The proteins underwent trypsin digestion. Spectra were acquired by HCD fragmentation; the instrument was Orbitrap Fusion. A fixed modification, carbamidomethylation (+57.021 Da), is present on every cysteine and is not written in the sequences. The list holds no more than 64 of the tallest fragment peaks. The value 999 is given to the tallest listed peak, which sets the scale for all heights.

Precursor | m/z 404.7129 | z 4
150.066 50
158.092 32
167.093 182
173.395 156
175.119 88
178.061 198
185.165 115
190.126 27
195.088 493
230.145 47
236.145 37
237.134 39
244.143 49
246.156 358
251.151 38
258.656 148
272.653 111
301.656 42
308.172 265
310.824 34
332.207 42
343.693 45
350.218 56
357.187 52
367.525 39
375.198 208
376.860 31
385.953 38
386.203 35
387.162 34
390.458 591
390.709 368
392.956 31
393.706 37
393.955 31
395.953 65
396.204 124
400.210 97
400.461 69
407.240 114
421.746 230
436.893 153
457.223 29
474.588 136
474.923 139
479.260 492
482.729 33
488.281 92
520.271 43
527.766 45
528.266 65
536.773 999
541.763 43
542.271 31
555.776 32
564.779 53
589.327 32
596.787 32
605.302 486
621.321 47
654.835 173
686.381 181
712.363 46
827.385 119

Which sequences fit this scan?
GHIVHDDRPTLEAR
Assignment confidence: very high
Lower-ranked matches: nothing close

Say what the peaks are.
[(175.12, "y1 +R"), (246.16, "y2 +A"), (375.20, "y3 +E"), (488.28, "y4 +L"), (589.33, "y5 +T"), (686.38, "y6 +P"), (343.69, "y6^2"), (421.75, "y7^2 +R"), (479.26, "y8^2 +D"), (536.77, "y9^2 +D"), (605.30, "y10^2 +H"), (654.84, "y11^2 +V"), (436.89, "y11^3"), (474.59, "y12^3 +I"), (520.27, "y13^3 +H"), (390.46, "y13^4"), (195.09, "b2 +GH"), (308.17, "b3 +I"), (407.24, "b4 +V"), (272.65, "b5^2 +H"), (310.82, "b8^3 +DDR"), (564.78, "b10^2 +PT"), (376.86, "b10^3"), (621.32, "b11^2 +L"), (158.09, "y1-NH3"), (357.19, "y3-H2O"), (527.77, "y9-H2O^2"), (596.79, "y10-NH3^2"), (555.78, "b10-H2O^2"), (712.36, "b13-H2O^2"), (167.09, "a2"), (400.21, "prec-H2O^4"), (237.13, "int(VH)"), (251.15, "int(HI)"), (350.22, "int(HIV)"), (387.16, "int(DDR)"), (390.71, "y13^4 13C"), (400.46, "prec-H2O^4 13C"), (474.92, "y12^3 13C")]